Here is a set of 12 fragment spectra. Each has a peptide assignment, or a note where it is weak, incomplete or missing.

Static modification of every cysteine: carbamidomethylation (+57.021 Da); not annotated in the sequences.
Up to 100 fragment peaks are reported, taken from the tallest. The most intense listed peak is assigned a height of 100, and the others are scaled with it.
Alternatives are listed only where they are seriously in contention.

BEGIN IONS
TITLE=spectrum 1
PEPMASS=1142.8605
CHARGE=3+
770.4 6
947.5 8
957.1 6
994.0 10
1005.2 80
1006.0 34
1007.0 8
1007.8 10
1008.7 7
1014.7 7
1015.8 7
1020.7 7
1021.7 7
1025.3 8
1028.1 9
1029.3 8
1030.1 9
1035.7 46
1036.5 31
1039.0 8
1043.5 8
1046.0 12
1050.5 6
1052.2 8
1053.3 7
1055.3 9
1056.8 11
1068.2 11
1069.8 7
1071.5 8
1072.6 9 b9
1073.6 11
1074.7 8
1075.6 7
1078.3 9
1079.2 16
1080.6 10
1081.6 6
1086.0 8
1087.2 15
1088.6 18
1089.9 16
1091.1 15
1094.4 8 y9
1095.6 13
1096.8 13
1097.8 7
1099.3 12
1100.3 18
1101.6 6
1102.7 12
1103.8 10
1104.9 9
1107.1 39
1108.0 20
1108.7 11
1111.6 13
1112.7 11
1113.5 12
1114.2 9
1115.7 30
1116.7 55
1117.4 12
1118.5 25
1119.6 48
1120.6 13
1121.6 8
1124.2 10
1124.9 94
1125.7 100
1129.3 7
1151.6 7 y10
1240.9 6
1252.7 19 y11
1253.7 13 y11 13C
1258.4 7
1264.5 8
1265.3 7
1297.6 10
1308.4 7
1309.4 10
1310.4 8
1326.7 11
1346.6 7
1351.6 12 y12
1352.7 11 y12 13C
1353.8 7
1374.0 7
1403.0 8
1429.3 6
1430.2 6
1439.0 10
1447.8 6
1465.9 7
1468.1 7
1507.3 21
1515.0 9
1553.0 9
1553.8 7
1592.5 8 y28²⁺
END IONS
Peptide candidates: {"ELNPDIKDFDASCFTGTYVTGDIDEAYLQK via the M+1 peak": "less likely, 25%", "ELN[+0.9840]PDIKDFDASCFTGTYVTGDIDEAYLQK": "less likely, 25%", "something else": "about even, 50%"}
The extra dalton could be deamidation or an isotope peak.
Observed mass: 3425.560 Da (M+1 peak)

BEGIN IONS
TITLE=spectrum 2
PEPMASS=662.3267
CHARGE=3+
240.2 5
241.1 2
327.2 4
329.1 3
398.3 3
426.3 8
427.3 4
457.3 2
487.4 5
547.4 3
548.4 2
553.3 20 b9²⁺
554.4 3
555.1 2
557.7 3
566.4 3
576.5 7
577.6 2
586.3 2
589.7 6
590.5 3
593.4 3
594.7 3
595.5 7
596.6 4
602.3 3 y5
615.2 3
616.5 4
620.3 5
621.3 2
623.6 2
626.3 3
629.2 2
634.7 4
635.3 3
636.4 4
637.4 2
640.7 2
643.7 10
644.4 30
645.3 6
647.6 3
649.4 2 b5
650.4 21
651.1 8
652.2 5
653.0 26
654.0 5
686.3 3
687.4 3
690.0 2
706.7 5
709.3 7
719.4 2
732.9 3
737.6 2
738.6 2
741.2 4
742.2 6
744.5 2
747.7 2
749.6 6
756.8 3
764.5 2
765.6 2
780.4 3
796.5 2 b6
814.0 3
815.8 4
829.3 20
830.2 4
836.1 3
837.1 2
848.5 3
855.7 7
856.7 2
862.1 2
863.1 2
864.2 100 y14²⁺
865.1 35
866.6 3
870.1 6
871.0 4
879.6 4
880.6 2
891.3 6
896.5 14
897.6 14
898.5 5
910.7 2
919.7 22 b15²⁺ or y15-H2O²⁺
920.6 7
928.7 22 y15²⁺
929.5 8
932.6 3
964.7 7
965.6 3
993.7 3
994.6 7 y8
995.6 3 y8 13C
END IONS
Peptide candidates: {"KEPFFFGHDNYDQLVK via the M+1 peak": "almost certain, 98%"}
Species: Chlamydomonas reinhardtii | Observed mass: 1983.958 Da (M+1 peak)

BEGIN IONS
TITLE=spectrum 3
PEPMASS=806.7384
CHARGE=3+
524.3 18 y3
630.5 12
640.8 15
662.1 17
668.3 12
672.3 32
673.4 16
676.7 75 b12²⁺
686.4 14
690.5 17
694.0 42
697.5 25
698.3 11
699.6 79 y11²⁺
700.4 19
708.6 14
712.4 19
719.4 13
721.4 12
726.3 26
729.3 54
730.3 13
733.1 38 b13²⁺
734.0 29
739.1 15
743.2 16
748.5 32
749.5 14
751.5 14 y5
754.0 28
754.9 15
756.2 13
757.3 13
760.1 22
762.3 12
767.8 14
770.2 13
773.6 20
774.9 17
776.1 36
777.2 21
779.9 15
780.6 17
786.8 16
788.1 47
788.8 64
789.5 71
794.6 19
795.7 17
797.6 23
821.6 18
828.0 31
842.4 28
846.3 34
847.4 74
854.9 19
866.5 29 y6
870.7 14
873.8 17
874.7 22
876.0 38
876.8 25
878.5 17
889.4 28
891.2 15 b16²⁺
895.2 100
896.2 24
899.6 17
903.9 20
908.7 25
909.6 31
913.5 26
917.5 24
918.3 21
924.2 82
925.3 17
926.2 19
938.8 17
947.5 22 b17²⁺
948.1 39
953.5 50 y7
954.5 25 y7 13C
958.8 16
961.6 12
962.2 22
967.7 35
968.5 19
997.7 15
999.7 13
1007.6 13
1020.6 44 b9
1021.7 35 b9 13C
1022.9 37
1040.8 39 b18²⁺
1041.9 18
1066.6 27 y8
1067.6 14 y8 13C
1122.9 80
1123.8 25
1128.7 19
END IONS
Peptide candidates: {"MLAHLDPELPYAISDNLWYR via the M+1 peak": "almost certain, 99%"}
Species: Chlamydomonas reinhardtii | Observed mass: 2417.193 Da (M+1 peak)

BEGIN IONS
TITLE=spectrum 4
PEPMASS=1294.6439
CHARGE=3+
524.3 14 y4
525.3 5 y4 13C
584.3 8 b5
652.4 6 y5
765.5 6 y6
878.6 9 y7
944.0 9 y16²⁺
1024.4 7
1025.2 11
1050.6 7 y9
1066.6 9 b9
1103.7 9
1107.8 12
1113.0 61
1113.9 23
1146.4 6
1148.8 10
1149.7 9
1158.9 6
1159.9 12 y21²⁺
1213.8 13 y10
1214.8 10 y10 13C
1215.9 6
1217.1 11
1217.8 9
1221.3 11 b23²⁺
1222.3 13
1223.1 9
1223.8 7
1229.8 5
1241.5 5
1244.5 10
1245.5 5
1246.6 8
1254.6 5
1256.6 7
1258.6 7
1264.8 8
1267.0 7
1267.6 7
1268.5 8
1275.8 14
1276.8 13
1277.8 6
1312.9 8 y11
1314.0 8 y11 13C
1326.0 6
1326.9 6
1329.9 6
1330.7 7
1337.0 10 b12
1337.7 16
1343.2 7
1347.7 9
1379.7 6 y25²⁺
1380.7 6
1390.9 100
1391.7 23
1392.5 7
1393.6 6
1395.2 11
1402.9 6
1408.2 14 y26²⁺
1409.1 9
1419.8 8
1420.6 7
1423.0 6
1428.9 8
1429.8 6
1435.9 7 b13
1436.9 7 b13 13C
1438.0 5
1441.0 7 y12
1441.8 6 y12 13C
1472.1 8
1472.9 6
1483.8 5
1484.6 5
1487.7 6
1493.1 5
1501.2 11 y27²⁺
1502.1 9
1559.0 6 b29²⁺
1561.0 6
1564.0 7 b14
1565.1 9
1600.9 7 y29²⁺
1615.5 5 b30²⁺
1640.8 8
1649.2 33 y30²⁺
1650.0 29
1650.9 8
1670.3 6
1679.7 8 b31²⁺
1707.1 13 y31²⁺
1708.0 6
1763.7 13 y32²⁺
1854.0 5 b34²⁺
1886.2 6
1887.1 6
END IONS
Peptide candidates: {"AFHLDPAQWGVNVQSLSGSPSN[+0.9840]FQVYTALLQPHDR via the M+1 peak": "about even, 40%", "AFHLDPAQWGVN[+0.9840]VQSLSGSPSNFQVYTALLQPHDR via the M+1 peak": "less likely, 25%", "AFHLDPAQWGVNVQSLSGSPSNFQ[+0.9840]VYTALLQPHDR via the M+1 peak": "less likely, 20%"}
Species: Chlamydomonas reinhardtii | Observed mass: 3880.910 Da (M+1 peak)

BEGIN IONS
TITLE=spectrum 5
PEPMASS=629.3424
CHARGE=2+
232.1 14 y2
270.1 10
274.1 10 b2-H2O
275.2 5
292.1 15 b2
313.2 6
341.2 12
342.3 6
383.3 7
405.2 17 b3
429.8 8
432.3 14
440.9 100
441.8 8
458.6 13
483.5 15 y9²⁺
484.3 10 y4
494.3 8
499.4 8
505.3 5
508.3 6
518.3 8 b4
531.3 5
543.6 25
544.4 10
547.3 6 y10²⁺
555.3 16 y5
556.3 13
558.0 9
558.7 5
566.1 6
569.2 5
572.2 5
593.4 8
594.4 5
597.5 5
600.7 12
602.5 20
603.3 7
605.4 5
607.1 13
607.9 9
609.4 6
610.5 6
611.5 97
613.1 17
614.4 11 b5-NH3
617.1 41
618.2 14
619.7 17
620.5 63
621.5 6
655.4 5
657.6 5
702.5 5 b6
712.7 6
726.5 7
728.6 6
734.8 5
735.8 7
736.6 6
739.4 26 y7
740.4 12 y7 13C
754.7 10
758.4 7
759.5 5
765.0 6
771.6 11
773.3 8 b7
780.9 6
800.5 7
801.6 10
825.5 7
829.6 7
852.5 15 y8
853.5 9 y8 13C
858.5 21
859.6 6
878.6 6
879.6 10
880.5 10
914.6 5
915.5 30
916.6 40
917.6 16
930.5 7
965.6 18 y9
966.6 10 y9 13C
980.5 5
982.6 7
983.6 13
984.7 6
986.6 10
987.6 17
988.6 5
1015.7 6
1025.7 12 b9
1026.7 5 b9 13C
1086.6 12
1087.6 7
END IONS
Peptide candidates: {"YQLLLAAHDGR via the M+1 peak": "almost certain, 99%"}
Species: Chlamydomonas reinhardtii | Observed mass: 1256.670 Da (M+1 peak)

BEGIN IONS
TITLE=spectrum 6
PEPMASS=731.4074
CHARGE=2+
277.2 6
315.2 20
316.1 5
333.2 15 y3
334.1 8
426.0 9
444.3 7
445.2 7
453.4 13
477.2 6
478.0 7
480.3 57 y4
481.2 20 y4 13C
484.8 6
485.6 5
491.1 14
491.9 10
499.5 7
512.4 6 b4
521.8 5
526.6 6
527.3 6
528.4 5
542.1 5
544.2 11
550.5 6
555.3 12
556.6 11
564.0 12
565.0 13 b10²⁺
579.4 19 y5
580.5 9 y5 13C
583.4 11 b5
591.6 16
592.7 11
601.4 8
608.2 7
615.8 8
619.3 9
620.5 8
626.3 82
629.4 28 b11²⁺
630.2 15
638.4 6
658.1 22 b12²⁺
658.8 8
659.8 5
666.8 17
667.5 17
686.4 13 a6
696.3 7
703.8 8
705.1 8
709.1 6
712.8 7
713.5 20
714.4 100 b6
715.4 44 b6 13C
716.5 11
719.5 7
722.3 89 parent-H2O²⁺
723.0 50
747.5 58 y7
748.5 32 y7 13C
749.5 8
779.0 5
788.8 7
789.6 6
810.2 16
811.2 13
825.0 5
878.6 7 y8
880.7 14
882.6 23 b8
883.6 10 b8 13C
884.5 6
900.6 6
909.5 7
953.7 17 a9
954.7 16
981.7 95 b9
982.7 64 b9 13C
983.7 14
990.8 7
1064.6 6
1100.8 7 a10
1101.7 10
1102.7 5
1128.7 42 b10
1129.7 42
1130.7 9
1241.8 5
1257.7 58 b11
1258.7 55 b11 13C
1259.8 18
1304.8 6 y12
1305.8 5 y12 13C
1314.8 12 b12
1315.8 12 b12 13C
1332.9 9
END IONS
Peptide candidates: {"RKLNAMPAVFEGK via the M+1 peak": "almost certain, 99%"}
Species: Chlamydomonas reinhardtii | Observed mass: 1460.800 Da (M+1 peak)

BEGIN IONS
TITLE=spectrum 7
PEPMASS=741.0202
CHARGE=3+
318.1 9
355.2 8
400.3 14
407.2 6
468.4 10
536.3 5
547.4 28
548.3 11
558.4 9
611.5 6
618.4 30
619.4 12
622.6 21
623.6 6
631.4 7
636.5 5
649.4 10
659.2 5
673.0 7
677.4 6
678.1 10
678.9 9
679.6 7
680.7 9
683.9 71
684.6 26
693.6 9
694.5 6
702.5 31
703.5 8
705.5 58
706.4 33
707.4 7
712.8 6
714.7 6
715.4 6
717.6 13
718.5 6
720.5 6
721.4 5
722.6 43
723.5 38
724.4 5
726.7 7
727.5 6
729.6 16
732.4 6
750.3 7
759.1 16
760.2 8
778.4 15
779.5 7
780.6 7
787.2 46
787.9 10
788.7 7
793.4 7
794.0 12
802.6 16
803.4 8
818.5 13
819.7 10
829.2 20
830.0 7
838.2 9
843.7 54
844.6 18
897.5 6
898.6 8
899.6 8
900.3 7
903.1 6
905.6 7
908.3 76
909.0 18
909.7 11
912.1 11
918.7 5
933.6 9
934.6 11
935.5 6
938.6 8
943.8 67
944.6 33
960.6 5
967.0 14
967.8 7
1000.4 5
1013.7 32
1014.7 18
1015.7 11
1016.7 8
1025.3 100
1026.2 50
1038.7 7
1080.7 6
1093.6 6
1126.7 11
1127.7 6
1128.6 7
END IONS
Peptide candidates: unknown
Observed mass: 2220.039 Da

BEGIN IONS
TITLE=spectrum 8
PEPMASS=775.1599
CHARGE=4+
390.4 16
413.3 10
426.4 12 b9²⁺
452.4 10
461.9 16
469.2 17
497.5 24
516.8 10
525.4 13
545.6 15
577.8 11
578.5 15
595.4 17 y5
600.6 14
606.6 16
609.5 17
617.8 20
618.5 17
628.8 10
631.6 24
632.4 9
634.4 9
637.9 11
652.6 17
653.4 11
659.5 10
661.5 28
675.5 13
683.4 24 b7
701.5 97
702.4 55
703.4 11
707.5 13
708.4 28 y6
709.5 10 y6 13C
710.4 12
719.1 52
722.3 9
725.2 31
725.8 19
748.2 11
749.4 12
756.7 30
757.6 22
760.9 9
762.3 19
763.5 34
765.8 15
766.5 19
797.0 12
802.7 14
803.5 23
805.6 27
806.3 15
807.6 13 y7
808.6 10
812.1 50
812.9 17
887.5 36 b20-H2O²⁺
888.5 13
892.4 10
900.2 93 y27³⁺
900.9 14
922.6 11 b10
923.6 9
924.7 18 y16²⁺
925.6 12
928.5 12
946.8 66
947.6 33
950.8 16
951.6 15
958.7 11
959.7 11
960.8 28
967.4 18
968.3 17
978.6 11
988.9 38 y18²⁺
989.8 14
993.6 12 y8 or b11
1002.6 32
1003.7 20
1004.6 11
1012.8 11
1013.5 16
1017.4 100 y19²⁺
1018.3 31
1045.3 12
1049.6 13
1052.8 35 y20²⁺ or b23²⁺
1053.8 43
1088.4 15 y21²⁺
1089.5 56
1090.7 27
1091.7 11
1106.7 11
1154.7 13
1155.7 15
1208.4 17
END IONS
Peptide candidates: {"AEAKPSVPAAAAGGADSDKPKSPWVLYVSAR via the M+1 peak": "almost certain, 99%"}
Species: Chlamydomonas reinhardtii | Observed mass: 3096.610 Da (M+1 peak)

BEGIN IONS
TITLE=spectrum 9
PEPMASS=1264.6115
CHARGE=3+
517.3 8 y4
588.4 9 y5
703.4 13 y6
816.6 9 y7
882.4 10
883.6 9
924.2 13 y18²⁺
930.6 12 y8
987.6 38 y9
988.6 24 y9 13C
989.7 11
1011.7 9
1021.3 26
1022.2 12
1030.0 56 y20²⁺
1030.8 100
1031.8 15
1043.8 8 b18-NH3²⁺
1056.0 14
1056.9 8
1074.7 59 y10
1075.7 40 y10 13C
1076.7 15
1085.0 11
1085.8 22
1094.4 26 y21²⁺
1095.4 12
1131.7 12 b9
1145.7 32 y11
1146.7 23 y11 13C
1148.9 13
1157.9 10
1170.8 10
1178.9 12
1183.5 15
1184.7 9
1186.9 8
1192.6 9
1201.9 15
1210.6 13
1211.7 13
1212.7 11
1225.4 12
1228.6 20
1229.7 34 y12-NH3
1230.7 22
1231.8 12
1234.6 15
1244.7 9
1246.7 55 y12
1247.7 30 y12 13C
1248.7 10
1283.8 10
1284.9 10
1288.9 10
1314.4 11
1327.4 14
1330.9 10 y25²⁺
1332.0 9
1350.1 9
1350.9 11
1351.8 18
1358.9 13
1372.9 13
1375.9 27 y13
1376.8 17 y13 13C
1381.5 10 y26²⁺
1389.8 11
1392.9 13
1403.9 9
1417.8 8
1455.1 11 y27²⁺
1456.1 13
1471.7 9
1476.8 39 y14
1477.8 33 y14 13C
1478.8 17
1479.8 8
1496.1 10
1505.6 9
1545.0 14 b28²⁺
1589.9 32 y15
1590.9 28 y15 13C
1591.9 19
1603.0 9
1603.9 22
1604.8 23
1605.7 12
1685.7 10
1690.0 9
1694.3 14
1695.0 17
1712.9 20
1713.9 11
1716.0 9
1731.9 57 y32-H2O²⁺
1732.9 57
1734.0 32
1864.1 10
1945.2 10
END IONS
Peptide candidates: {"FYKEN[+0.9840]SLFTVCDVQPDGTVLTETASGNLDAIQEK via the M+1 peak": "more likely than not, 75%", "FYKENSLFTVCDVQPDGTVLTETASGNLDAIQEK via the M+2 peak": "less likely, 5%", "something else": "less likely, 20%"}
The extra dalton could be deamidation or an isotope peak.
Species: Chlamydomonas reinhardtii | Observed mass: 3790.813 Da (M+1 peak)

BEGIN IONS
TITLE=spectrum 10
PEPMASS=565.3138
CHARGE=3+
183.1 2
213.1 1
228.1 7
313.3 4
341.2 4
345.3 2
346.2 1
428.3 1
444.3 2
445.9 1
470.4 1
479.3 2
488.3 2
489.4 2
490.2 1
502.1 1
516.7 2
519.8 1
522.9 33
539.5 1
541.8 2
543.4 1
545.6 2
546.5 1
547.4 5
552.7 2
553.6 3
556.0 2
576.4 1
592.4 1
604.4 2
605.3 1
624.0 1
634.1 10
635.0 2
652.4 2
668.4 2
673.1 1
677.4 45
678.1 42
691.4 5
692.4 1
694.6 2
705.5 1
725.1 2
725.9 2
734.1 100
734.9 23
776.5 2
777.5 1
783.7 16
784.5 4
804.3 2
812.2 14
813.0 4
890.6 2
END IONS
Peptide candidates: not identified
Observed mass: 1692.920 Da

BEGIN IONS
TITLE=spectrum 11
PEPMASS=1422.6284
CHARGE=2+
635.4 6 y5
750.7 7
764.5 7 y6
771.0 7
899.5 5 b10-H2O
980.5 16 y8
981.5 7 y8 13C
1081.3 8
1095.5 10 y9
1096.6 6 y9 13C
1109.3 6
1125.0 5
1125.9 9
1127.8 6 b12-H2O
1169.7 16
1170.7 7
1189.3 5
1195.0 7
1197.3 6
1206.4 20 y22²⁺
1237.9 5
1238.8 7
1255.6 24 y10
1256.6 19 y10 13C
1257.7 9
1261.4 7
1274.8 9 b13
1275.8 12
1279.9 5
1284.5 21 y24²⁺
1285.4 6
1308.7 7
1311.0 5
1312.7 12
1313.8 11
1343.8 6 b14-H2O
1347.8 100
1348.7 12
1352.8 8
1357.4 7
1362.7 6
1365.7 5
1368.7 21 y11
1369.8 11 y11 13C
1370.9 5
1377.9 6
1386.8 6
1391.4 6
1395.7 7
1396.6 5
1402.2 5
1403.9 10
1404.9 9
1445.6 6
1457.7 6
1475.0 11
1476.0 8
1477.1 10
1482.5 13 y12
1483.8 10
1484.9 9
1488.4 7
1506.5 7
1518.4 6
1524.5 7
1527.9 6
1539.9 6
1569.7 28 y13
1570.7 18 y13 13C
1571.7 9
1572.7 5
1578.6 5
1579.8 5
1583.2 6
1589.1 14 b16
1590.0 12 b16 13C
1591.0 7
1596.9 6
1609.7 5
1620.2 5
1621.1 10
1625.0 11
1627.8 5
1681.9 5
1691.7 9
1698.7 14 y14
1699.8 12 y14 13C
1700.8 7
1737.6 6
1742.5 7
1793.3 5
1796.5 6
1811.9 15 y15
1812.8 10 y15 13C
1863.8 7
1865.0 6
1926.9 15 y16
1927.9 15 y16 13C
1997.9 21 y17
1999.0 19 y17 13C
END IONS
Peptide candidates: {"LYGVGVGTVADLESNLCDSEEQDGCR via the M+1 peak": "almost certain, 99%"}
Species: Chlamydomonas reinhardtii | Observed mass: 2843.242 Da (M+1 peak)

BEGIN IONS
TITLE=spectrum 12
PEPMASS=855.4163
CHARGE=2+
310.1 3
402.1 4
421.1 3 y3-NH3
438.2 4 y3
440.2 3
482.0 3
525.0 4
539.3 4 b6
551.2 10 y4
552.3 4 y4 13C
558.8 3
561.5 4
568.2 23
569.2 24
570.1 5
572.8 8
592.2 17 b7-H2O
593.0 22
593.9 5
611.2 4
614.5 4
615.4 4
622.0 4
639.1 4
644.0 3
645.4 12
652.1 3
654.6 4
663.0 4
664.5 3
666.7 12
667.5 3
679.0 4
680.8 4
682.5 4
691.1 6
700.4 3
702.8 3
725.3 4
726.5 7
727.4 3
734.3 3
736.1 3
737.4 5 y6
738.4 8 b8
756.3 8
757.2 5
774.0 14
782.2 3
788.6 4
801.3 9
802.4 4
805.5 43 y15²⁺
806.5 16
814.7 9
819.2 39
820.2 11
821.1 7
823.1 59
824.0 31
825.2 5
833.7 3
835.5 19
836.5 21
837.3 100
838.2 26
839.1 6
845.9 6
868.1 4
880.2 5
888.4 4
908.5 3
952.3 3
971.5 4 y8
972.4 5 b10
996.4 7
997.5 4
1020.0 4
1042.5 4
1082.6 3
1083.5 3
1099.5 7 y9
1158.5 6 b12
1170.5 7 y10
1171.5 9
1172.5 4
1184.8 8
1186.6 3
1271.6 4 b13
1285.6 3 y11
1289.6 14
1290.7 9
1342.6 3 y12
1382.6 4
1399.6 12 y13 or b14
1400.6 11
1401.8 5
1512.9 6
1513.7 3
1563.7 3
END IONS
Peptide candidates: {"VPLGGDAQM[+15.9949]SGELQYK via the M+1 peak": "almost certain, 99%"}
Species: Chlamydomonas reinhardtii | Observed mass: 1708.818 Da (M+1 peak)

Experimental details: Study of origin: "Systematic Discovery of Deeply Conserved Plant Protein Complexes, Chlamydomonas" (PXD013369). Sample species: Chlamydomonas reinhardtii. Co-fractionation mass spectrometry (CF-MS) of Chlamydomonas reinhardtii native protein extracts, used to find conserved plant protein complexes. Whole-organism extract of strain UTEX 90 was separated by size exclusion and by ion exchange chromatography. An attempted nuclear extract of the cell-wall-less strain UTEX 2337 was separated by size exclusion. Each fraction was analysed by LC-MS/MS. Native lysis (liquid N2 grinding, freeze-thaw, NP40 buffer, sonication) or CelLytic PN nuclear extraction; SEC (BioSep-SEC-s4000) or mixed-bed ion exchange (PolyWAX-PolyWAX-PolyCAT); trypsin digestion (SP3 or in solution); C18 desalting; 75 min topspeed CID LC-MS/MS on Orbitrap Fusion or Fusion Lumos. Digestion protease: trypsin. Low-resolution MS/MS; allow 0.5 m/z on fragment masses.